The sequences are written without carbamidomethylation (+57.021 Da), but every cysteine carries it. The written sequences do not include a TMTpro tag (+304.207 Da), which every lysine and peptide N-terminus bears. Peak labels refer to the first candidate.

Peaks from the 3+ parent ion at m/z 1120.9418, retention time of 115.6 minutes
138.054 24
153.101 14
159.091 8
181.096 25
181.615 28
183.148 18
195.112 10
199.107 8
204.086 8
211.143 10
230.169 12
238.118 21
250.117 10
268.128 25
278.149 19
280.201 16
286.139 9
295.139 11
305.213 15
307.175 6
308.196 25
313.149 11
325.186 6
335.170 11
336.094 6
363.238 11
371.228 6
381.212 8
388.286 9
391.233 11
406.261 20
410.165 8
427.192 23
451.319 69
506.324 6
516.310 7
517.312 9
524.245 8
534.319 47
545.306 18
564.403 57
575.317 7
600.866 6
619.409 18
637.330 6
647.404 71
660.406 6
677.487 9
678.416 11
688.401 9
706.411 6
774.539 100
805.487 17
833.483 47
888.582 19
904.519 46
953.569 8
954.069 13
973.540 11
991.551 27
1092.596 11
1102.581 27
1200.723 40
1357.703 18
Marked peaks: 451.319 y1; 564.403 y2; 677.487 y3; 774.539 y4; 888.582 y5; 1200.723 y8; 600.866 y8(2+); 953.569 y15(2+); 1357.703 y22(2+); 406.261 b1; 534.319 b2; 647.404 b3; 833.483 b4; 904.519 b5; 991.551 b6; 516.310 b2-H2O; 973.540 b6-H2O; 1102.581 b7-H2O; 506.324 a2; 619.409 a3; 805.487 a4; 181.096 int PT-H2O; 183.148 int PL-CO; 195.112 int PP; 199.107 int PT; 211.143 int PL; 268.128 int PTS-H2O; 286.139 int PTS; 295.139 int PSQ-H2O; 308.196 int PPL; 313.149 int PSQ; 325.186 int NPI; 336.094 int PGT[Phospho]; 427.192 int PSQN; 524.245 int PSQNP; 637.330 int PSQNPI; 159.091 Imm-W; 305.213 intact tag; 954.069 y15(2+) isotope
Interpretation: TQLWASEPGT[Phospho]PPLPTSLPSQNPILK
ID confidence: 0.90
Runners-up: n/a
PTMs: phosphorylation on T10
Cleavages seen: 13 of 24
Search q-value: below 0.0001
Protein match: Serrate RNA effector molecule homolog (SRRT, Q9BXP5)
Residues: 535-559
Protein's organism: Homo sapiens

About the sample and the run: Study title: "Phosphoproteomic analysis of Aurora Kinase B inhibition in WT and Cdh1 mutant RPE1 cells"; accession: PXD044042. The biological material was derived from Homo sapiens. Urea lysis, reduction/alkylation, LysC/trypsin digestion, TMT16 labelling, pooling, Fe-NTA phosphopeptide enrichment, StageTip desalting; hrMS2 on Orbitrap Eclipse (flow-through fractionated by basic reverse phase for RTS-SPS-MS3). Conditions of this sample: strain: RPE1; material: cells; tmt mix: wild type and Cdh1 mutant, barasertib and untreated. The digest was prepared with trypsin. Mass spectrometer Orbitrap Eclipse, fragmentation HCD.